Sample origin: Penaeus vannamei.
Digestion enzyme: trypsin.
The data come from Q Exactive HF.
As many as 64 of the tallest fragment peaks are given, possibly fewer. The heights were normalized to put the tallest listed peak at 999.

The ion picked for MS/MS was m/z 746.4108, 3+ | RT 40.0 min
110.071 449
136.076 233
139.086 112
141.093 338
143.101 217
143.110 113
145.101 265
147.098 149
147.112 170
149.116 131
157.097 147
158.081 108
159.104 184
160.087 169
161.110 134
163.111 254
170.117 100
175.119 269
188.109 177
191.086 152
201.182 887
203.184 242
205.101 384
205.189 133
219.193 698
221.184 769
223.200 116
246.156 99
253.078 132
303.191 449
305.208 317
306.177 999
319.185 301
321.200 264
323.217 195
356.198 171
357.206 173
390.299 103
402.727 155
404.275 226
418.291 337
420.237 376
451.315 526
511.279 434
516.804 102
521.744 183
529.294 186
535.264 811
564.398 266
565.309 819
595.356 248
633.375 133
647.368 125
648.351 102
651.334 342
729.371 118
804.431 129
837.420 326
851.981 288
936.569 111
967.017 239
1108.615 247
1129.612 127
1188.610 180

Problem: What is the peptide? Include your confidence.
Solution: {"[iTRAQ8plex]-DDIRLPDGDLGSDIK[iTRAQ8plex]": "99%"}

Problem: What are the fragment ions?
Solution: 402.727 b4++ | 420.237 b1 | 451.315 y1 | 535.264 b2 | 564.398 y2 | 565.309 b7++ | 648.351 b3 | 651.334 b9++ | 837.420 b13++ | 851.981 y13++ | 936.569 y6 | 1108.615 y8 | 1129.612 b7

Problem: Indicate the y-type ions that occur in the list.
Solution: y1, y2, y6, y8 and y13.